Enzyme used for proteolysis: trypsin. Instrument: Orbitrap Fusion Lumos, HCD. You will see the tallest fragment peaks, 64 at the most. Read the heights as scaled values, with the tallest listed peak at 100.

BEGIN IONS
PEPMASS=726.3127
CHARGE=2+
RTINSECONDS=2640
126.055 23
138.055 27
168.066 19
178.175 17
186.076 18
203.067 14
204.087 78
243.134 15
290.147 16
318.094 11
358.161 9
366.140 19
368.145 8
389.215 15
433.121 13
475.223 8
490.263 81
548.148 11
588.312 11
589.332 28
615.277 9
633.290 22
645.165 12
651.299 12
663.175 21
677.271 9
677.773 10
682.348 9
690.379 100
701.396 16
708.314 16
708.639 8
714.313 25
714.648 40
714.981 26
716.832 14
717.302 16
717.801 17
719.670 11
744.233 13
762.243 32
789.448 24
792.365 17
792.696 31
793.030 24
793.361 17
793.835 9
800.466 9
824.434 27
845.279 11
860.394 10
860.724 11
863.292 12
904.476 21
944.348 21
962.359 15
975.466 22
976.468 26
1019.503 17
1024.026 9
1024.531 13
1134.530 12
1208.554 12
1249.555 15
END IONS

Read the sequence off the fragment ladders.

With m/z 726.3127 and charge 2+, the precursor has a neutral mass of 1450.611 Da.

Here is the y series, read from the C-terminus and starting from water plus a proton (19.018):
y2 290.147: +271.129 = perhaps D + R (order unknown)
y3 389.215: +99.068 = V
y4 490.263: +101.048 = T
y5 589.332: +99.069 = V
y6 690.379: +101.047 = T
y7 789.448: +99.069 = V
y8 904.476: +115.028 = D
y9 1019.503: +115.027 = D
y10 1134.530: +115.027 = D
y11 1249.555: +115.025 = D
Gap between the last y ion and the whole peptide (MH+): 202.06 = perhaps A + M, or D + S (order unknown)

Here is the b series, read from the N-terminus and starting from a proton (1.007):
b2 203.067: +202.060 = perhaps A + M, or D + S (order unknown)
b3 318.094: +115.027 = D
b4 433.121: +115.027 = D
b5 548.148: +115.027 = D
b6 663.175: +115.027 = D
b7 762.243: +99.068 = V
b8 863.292: +101.049 = T
b9 962.359: +99.067 = V

These steps get as far as {202.060}DDDDVTVTV{271.129}, leaving the gaps open.

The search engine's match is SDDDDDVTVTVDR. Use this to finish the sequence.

SD accounts for the 202.060 gap (calc. 202.059).
DR accounts for the 271.129 gap (calc. 271.128).
The whole peptide comes to 1450.606 Da, against 1450.611 measured.

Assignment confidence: 0.99
Explained peaks: 290.15 -> y2 | 389.22 -> y3 | 490.26 -> y4 | 589.33 -> y5 | 690.38 -> y6 | 789.45 -> y7 | 904.48 -> y8 | 1019.50 -> y9 | 1134.53 -> y10 | 1249.56 -> y11 | 203.07 -> b2 | 318.09 -> b3 | 433.12 -> b4 | 548.15 -> b5 | 663.18 -> b6 | 762.24 -> b7 | 863.29 -> b8 | 962.36 -> b9 | 645.17 -> b6-H2O | 744.23 -> b7-H2O | 845.28 -> b8-H2O | 944.35 -> b9-H2O | 717.30 -> parent-H2O^2 | 717.80 -> parent-NH3^2